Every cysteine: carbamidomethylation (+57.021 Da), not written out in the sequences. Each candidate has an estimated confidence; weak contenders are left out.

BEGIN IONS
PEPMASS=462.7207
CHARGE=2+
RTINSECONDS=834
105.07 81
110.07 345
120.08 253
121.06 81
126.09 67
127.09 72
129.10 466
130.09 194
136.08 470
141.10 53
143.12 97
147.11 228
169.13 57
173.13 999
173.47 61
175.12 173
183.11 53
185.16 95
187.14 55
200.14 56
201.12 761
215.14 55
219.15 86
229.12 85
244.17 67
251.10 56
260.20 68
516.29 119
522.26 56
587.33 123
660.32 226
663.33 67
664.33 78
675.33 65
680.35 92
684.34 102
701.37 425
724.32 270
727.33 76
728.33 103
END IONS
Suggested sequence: SLSDDM(ox)LK [0.98]
Molecular formula: C37H65N9O16S; Error: -0.2 ppm; Share of listed intensity explained: 48%; Bond coverage: 4 of 7; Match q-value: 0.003; Precursor neutral mass: 923.427 Da
Identified fragments: [(173.13, "a_2"), (201.12, "b_2"), (129.10, "y_1-H2O"), (724.32, "y_6"), (147.11, "y_1"), (660.32, "y_6-CH4SO"), (130.09, "y_1-NH3"), (260.20, "y_2"), (522.26, "y_4"), (183.11, "b_2-H2O")]

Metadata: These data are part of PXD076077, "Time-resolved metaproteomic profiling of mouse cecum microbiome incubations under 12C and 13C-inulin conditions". The protease used was trypsin. Measured on Orbitrap Fusion (HCD).